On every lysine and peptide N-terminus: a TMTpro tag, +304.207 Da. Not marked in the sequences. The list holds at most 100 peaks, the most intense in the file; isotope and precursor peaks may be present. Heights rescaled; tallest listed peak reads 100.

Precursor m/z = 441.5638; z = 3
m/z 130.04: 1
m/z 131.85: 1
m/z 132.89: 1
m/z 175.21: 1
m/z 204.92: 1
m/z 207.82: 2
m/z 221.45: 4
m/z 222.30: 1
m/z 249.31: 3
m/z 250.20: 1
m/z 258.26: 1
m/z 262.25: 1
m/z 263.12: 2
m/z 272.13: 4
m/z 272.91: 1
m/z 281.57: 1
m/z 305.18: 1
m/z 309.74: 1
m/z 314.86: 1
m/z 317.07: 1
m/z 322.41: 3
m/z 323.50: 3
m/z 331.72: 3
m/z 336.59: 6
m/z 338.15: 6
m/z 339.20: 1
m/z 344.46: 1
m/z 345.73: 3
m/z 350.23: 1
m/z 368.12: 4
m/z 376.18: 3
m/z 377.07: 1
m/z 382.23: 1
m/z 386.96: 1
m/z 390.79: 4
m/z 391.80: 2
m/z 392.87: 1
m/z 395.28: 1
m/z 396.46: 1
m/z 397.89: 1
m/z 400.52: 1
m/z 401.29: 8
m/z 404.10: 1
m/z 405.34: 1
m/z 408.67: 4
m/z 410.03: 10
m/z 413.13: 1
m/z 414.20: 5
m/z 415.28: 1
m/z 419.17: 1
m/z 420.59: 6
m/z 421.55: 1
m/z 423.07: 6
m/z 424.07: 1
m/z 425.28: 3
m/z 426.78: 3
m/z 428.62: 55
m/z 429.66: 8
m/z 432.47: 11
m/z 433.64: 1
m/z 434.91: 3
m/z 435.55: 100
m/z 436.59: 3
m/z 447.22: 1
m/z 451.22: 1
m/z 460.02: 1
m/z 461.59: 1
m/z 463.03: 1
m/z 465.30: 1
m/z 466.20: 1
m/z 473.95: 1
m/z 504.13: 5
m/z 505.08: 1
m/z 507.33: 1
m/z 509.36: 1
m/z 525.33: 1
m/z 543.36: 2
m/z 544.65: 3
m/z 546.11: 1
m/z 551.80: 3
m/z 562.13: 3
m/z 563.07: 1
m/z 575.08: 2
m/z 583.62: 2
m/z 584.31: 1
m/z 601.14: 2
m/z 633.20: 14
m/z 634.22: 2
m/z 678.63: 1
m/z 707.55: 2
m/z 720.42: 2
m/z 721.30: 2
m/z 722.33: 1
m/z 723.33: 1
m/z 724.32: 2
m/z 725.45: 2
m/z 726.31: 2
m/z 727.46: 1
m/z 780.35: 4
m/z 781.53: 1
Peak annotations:
mz,ion
376.18,y3 +NSR
504.13,y4 +Q
633.20,y5 +E
780.35,y6 +F
390.79,y6 2+
543.36,b2 +HT
410.03,b4 2+ +FE
414.20,a1
432.47,y7-H2O 2+ or y7-NH3 2+
435.55,prec-H2O 3+
377.07,y3 13C
505.08,y4 13C
634.22,y5 13C
781.53,y6 13C
Peptide: HTFEQNSR
Confidence: 0.99
Lower-ranked matches: n/a
Mods: only the fixed ones; Chemical formula: C50[13C]7H88N16[15N]2O18; Calculated monoisotopic mass: 1321.6700 Da; Error: -0.3 ppm; Intensity explained: 43%; Bond coverage: 4 of 7; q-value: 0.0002; Source protein: Protein transport protein Sec16A (Sec16a, E9QAT4); Location: 297-304; Precursor neutral mass: 1321.670 Da; Order taken from the database: H1-T2, N6-R8

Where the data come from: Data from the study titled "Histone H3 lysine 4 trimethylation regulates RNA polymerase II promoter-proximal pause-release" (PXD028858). Sample from Mus musculus. The sample was digested using trypsin. The instrument was Orbitrap Fusion Lumos, and the fragmentation method was CID. Fragment tolerance: 0.5 m/z.